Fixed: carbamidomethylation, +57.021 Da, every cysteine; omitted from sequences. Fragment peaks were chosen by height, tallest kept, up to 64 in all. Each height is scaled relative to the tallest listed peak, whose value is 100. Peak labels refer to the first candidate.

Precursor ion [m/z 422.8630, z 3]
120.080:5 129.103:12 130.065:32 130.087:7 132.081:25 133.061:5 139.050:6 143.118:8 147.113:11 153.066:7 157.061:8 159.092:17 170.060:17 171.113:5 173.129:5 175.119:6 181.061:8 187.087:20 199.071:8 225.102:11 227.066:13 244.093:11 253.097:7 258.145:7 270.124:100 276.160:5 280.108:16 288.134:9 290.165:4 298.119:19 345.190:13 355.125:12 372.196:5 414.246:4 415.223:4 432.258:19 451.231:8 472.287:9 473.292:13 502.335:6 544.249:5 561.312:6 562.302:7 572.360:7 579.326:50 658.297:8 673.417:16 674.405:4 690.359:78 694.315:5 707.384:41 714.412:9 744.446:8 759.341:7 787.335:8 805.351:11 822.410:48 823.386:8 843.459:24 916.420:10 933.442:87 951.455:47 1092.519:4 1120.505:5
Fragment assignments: 933.442: y7-H2O, 690.359: y5-NH3, 579.326: y4, 822.410: y6, 951.455: y7, 707.384: y5, 298.119: b2-H2O, 432.258: y3, 159.092: W immonium, 345.190: y5-H2O^2+, 129.103: y1-H2O, 147.113: y1, 244.093: int(DQ), 288.134: a2, 130.087: y1-NH3, 562.302: y4-NH3, 258.145: y2-H2O, 561.312: y4-H2O, 1120.505: y8-NH3, 120.080: F immonium, 414.246: y3-H2O, 290.165: y4^2+
Peptide matches:
  EWEDQFREK, probability 99%
Theoretical neutral mass: 1265.5677 Da
Precursor mass error: -0.4 ppm
Intensity explained: 50%
Bonds covered: 6 of 8
From protein: Membrane-associated progesterone receptor component 1 (LOC113507187, A0A7E5WZI4)
Species: Trichoplusia ni
Observed mass: 1265.567 Da

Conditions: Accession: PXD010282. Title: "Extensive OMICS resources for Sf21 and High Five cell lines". The study covers Spodoptera frugiperda and Trichoplusia ni. Sample details: strain: High Five; material: cells; extract: tryptic peptides, high pH reversed-phase prefractionated; method: MaxQuant Andromeda peak list, HCD FTMS. Digestion protease: trypsin. The peak lists were processed by MaxQuant, which moves fragments of known charge to their 1+ m/z.